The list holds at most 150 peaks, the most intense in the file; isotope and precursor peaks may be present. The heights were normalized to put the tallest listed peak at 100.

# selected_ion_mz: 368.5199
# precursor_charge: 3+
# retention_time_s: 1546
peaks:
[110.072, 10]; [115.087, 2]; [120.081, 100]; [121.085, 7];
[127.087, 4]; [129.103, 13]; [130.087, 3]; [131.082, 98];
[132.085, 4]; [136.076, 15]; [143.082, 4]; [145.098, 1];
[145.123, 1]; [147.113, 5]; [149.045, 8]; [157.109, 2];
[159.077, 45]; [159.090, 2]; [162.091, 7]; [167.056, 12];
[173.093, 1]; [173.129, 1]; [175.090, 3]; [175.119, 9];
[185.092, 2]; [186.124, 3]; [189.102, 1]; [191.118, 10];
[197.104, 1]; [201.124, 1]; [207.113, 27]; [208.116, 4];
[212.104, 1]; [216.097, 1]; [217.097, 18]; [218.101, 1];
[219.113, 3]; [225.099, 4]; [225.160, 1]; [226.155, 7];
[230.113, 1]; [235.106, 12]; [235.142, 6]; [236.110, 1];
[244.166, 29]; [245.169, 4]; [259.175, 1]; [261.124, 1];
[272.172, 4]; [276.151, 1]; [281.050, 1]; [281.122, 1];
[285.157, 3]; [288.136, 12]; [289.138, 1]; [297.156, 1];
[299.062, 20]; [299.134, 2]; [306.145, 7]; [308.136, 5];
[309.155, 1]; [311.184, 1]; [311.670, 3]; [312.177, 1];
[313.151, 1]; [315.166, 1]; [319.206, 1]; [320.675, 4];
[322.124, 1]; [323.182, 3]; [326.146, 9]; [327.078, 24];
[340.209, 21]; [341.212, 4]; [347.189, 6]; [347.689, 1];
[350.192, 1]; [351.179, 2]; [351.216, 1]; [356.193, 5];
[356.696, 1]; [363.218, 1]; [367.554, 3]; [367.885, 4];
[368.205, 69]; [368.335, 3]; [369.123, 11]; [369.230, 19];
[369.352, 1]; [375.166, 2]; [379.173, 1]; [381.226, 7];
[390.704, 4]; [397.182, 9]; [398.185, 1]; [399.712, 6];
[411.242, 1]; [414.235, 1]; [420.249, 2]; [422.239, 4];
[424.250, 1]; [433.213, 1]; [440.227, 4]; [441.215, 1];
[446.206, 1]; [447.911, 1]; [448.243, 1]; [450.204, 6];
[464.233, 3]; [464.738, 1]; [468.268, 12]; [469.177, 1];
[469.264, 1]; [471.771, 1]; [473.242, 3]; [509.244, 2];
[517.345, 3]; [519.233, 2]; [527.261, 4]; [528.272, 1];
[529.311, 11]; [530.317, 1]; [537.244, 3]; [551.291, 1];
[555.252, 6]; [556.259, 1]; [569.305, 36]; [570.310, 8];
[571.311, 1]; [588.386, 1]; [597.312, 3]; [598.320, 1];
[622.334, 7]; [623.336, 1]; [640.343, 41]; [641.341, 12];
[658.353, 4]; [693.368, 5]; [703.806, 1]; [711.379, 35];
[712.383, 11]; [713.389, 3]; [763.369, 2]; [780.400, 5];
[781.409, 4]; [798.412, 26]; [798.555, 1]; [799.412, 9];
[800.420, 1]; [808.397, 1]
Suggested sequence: SAFSAATSHPK
Match confidence: firm, 99%
Mass error: -2.6 ppm; Share of listed intensity explained: 65%; Cleavages seen: 8 of 10; Protein match: Melatonin-related receptor (GPR50, Q13585); Protein's organism: Homo sapiens; Precursor neutral mass: 1102.538 Da; Residues whose order the peaks leave open: S1-A2, T7-S8
Annotation: imm H (110.072); internal AA-CO (115.087); imm F (120.081); imm F isotope (121.085); y1-H2O (129.103); y1-NH3 (130.087); a2 (131.082); a2 isotope (132.085); internal AA (143.082); internal AT-CO (145.098); y1 (147.113); b2 (159.077); internal AT (173.093); y3 2+ (191.118); internal SH-CO (197.104); internal FS-CO (207.113); internal FS-CO isotope (208.116); internal SAA-H2O (212.104); internal FS-H2O (217.097); internal FS-H2O isotope (218.101); internal AF (219.113); internal SH (225.099); y2-H2O (226.155); internal SAA (230.113); internal FS (235.106); internal FS isotope (236.110); y2 (244.166); y2 isotope (245.169); y5-H2O 2+ (276.151); y5 2+ (285.157); b3-H2O (288.136); b3-H2O isotope (289.138); b3 (306.145); internal TSH-H2O (308.136); y6-H2O 2+ (311.670); y6 2+ (320.675); internal TSH (326.146); y7-H2O 2+ (347.189); y7-H2O 2+ isotope (347.689); y7 2+ (356.193); y7 2+ isotope (356.696); b4-H2O (375.166); y3 (381.226); y8-H2O 2+ (390.704); internal ATSH (397.182); internal ATSH isotope (398.185); y8 2+ (399.712); b5-H2O (446.206); y9 2+ (473.242); y5-H2O (551.291); y5 (569.305); y5 isotope (570.310); y5 2nd isotope (571.311); y6-H2O (622.334); y6-H2O isotope (623.336); y6 (640.343); y6 isotope (641.341); y7-H2O (693.368); y7 (711.379); y7 isotope (712.383); y7 2nd isotope (713.389); y8-H2O (780.400); y8-H2O isotope (781.409); y8 (798.412); y8 isotope (799.412); y8 2nd isotope (800.420)

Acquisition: Sample: Homo sapiens. The proteins had been digested by trypsin. MS2 fragmentation method: HCD.